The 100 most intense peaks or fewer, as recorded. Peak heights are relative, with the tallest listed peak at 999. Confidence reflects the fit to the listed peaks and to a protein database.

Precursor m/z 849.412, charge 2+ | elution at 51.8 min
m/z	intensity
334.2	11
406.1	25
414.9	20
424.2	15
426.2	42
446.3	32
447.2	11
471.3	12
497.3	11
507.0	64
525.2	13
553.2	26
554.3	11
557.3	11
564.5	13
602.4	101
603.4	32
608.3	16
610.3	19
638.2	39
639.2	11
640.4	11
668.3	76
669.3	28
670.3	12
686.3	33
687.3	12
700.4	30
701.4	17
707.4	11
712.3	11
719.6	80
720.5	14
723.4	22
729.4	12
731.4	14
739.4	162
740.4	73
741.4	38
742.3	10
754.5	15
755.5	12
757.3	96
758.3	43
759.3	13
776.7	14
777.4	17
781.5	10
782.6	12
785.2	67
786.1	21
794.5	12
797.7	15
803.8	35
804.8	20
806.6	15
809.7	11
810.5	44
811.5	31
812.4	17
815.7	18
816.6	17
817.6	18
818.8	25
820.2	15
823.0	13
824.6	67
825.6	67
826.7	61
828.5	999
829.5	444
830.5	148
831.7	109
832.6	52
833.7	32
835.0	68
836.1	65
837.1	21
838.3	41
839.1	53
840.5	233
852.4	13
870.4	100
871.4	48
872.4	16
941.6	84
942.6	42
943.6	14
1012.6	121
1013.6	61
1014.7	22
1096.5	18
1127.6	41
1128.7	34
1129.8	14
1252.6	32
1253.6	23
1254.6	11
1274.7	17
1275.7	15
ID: EMYFDAIPERPTTK
Probability: 99%
Mods: none | Formula: C76H116N18O24S | Monoisotopic mass: 1696.8131 Da | Bonds covered: 6 of 13 | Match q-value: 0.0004 | Neutral mass: 1696.809 Da | Order not shown by the fragments: E1-F4, P8-E9, P11-K14
Fragment matches: 828.5 [y_7] | 829.5 [y_7 isotope] | 840.5 [precursor-H2O++] | 739.4 [b_6-H2O] | 1012.6 [y_9] | 602.4 [y_5] | 870.4 [b_7] | 757.3 [b_6] | 941.6 [y_8] | 668.3 [b_5-H2O] | 740.4 [b_6-H2O isotope] | 507.0 [y_9++] | 1013.6 [y_9 isotope] | 871.4 [b_7 isotope] | 810.5 [y_7-H2O] | 758.3 [b_6 isotope] | 942.6 [y_8 isotope] | 1127.6 [y_10] | 1128.7 [y_10 isotope] | 686.3 [b_5] | 1252.6 [b_10] | 446.3 [y_4] | 603.4 [y_5 isotope] | 669.3 [b_5-H2O isotope] | 553.2 [b_4-H2O] | 406.1 [b_3-H2O] | 1253.6 [b_10 isotope] | 414.9 [y_7++] | 687.3 [b_5 isotope] | 447.2 [y_4 isotope] | 554.3 [b_4-H2O isotope]

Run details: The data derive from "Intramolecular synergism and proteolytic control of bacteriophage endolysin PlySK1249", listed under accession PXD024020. Organisms in this study: Streptococcus agalactiae FSL S3-026 and Streptococcus dysgalactiae subsp. equisimilis SK1249. The study examines how the multidomain architecture of the Streptococcus dysgalactiae phage endolysin PlySK1249 (amidase, LysM binding and CHAP endopeptidase domains) contributes to lysis and how host cell wall proteases cleave it. LC-MS/MS was used for three purposes: peptidoglycan digests from the full enzyme and truncated constructs, gel bands of proteolysed endolysin, and size-exclusion fractions of a cell wall protein extract, to identify the proteases. The protein sample was treated with trypsin for digestion. Fragments were measured at unit resolution, so match them within 0.5 m/z.